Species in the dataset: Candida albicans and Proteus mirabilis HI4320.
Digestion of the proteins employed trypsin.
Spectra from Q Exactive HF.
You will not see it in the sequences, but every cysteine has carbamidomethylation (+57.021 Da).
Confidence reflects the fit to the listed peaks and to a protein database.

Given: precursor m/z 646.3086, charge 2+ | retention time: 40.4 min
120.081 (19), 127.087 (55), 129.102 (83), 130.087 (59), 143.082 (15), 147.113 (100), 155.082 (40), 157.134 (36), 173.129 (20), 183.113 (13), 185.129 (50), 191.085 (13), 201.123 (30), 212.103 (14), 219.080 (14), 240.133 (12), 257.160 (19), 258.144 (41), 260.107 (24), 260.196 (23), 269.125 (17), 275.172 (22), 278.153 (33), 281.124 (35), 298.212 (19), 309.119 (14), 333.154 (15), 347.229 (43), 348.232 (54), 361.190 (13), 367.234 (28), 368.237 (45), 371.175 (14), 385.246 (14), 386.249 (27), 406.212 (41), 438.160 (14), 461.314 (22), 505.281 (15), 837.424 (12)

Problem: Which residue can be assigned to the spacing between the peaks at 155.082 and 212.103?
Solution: Difference 57.021, in line with glycine (G) (residue mass 57.021).

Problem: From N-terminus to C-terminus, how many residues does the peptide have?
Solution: Residues: 12.

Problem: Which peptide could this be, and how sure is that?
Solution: GPGNEANFVMQK (prob. 99%)

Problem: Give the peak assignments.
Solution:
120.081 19 imm(F)
127.087 55 a2
129.102 83 y1-H2O
130.087 59 y1-NH3
143.082 15 none
147.113 100 y1
155.082 40 b2
157.134 36 none
173.129 20 none
183.113 13 none
185.129 50 none
191.085 13 none
201.123 30 none
212.103 14 b3
219.080 14 none
240.133 12 none
257.160 19 y2-H2O
258.144 41 y2-NH3
260.107 24 none
260.196 23 none
269.125 17 internal PGN
275.172 22 y2
278.153 33 none
281.124 35 none
298.212 19 none
309.119 14 b4-NH3
333.154 15 internal ANF
347.229 43 none
348.232 54 none
361.190 13 internal NFV
367.234 28 none
368.237 45 none
371.175 14 none
385.246 14 none
386.249 27 none
406.212 41 y3
438.160 14 b5-NH3
461.314 22 none
505.281 15 y4
837.424 12 y7

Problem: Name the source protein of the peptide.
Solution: Formate dehydrogenase subunit alpha (AM402_20170, A0AAJ0SPV5, Proteus mirabilis), residues 111 to 122; the same sequence is also encoded elsewhere (other genes: 1).

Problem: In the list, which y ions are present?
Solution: y1, y2, y3, y4 and y7.

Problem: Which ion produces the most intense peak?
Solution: It is y1 at m/z 147.113: the last residue (K), charge 1+.

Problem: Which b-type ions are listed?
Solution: b2 and b3.